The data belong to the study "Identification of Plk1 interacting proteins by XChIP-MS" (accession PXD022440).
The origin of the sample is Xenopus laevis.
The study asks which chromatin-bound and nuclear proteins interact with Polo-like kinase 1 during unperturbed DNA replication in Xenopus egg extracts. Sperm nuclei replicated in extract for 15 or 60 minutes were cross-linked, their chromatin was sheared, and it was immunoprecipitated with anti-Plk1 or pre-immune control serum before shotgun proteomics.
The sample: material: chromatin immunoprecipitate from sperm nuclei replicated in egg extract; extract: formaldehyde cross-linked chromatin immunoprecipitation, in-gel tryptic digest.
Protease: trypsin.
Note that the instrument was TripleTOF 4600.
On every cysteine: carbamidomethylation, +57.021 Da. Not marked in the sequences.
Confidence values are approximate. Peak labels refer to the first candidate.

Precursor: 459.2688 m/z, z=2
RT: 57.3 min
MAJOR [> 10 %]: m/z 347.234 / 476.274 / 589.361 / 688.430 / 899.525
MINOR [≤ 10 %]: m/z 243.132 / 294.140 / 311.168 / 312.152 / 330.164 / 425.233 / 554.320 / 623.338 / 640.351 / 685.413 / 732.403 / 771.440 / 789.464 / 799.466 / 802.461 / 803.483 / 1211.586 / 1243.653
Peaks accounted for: {"y3": 347.234, "y4": 476.274, "y5": 589.361, "y6": 688.430, "y7": 789.464, "b7": 771.440, "b3-18": 311.168, "b3-17": 312.152, "b4-17": 425.233}
Rank 1: QTVLESIK
Match probability: 0.99
Other contenders: nothing close
Theoretical neutral mass: 916.5229 Da
Explained intensity: 48%
Cleavages seen: 6 of 7
Measured neutral mass: 916.523 Da
Order not fixed by the main ion series: S6-I7